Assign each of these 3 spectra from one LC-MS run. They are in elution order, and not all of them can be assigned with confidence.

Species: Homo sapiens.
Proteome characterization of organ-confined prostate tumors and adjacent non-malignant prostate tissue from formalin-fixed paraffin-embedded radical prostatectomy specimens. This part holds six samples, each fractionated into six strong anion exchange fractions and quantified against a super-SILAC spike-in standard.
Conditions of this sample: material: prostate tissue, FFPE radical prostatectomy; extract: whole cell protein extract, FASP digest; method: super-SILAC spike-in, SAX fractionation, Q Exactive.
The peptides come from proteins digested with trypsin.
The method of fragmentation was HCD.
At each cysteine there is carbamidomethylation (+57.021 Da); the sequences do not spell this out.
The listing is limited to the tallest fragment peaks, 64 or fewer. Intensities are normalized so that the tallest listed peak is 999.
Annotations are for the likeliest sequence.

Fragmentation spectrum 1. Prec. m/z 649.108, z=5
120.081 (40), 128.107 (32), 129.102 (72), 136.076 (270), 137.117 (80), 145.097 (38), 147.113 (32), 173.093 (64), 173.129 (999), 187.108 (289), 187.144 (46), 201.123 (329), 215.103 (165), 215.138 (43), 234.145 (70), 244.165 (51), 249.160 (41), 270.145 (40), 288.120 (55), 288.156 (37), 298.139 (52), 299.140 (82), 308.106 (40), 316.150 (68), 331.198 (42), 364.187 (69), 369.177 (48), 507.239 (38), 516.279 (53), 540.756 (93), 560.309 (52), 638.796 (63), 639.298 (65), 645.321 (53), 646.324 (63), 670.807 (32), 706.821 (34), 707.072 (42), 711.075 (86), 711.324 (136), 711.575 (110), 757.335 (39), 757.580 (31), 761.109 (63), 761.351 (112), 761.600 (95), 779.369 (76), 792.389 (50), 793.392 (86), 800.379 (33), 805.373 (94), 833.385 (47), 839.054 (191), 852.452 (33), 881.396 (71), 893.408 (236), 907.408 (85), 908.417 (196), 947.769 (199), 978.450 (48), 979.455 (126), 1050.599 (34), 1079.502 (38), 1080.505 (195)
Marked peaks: y1 +K at 147.11; y2 +S at 234.15; y5 +SGE at 507.24; y8 +STW at 881.40; y14++ at 779.37; y22+++ at 805.37; y23+++ +T at 839.05; y24+++ +Y at 893.41; y25+++ +Y at 947.77; b2 +SI at 201.12; b3 +S at 288.16; y1-H2O at 129.10; y3-H2O++ at 173.09; b3-H2O at 270.15; a2 at 173.13; internal-TGE at 288.12; internal-SLY at 364.19; Y immonium at 136.08
Top candidate: SISLYYTGEKGQNQDYRGGKN[+0.9840]STWSGESK
Confidence: 80%
Lower-ranked matches: another sequence or form [20%]

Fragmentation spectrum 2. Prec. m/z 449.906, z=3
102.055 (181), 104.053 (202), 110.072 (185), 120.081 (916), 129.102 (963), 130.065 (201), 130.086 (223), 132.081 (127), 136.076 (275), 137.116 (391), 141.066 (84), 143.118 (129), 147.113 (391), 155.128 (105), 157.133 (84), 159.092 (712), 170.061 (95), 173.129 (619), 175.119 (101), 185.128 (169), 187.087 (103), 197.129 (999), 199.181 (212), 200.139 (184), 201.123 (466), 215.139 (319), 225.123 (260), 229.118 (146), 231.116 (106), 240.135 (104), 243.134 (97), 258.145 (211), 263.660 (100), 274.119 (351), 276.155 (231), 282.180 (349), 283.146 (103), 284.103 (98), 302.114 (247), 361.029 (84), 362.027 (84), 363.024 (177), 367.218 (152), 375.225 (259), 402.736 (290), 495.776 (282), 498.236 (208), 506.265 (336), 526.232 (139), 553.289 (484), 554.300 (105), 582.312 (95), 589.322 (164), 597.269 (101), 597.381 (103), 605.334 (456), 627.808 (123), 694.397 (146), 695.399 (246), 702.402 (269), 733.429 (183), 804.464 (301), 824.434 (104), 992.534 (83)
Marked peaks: y1 +K at 147.11; y2 +E at 276.16; y3 +V at 375.23; y4 +M at 506.27; y5 +V at 605.33; y6 +K at 733.43; y6++ at 367.22; y7 +A at 804.46; y7++ at 402.74; y8++ +W at 495.78; y9++ +D at 553.29; b2 +EL at 243.13; y1-H2O at 129.10; y1-NH3 at 130.09; y2-H2O at 258.15; b2-H2O at 225.12; b4-H2O at 526.23; b5-H2O at 597.27; b7-H2O at 824.43; a1 at 102.06; a2 at 215.14; M immonium at 104.05; W immonium at 159.09
Top candidate: ELDWAKVMVEK
Confidence: 99%

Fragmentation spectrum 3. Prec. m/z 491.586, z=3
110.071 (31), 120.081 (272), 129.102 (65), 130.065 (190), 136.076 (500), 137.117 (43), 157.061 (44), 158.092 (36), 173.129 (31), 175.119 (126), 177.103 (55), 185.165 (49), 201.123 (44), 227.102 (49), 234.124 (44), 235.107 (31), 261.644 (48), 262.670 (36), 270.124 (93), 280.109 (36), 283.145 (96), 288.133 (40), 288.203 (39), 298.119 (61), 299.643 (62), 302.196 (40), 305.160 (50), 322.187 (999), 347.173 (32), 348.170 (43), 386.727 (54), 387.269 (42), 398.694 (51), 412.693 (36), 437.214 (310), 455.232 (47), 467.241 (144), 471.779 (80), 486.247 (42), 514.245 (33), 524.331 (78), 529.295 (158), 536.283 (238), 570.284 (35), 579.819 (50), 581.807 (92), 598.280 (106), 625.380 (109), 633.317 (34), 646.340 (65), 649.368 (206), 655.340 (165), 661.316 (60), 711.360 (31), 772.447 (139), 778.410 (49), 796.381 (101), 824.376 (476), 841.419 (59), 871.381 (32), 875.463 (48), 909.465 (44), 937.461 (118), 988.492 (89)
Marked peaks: y1 +R at 175.12; y2 +F at 322.19; y3 +D at 437.21; y4 +V at 536.28; y5 +L at 649.37; y6 +E at 778.41; y7 +P at 875.46; y9++ +RM at 581.81; y10++ +F at 655.34; b3 +YFR at 467.24; b3++ at 234.12; b4 +M at 598.28; b4++ at 299.64; b5++ +P at 348.17; b6 +E at 824.38; b6++ at 412.69; b7 +L at 937.46; y1-NH3 at 158.09; y2-NH3 at 305.16; y8-H2O at 988.49; y10-H2O++ at 646.34; a2 at 283.15; a4 at 570.28; a6 at 796.38; a7 at 909.47; internal-PE at 227.10; internal-RMPE at 514.25; F immonium at 120.08; Y immonium at 136.08
Top candidate: YFRMPELVDFR
Confidence: 99%